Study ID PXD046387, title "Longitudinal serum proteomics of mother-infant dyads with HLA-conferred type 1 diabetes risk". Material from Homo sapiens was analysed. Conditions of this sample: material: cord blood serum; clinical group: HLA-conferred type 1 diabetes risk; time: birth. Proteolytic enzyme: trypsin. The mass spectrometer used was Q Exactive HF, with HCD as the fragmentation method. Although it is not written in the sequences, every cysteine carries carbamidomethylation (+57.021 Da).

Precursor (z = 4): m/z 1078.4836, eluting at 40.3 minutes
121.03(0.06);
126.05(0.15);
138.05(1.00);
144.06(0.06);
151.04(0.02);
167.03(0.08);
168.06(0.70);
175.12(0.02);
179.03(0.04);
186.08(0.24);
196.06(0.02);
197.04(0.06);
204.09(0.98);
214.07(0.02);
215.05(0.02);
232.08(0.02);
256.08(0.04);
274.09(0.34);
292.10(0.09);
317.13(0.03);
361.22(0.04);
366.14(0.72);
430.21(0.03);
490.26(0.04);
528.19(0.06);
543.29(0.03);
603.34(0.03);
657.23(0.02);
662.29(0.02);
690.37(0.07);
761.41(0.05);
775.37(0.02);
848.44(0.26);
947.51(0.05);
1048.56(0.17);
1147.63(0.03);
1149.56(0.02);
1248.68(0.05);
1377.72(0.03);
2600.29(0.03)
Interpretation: unidentified
Neutral mass: 4309.905 Da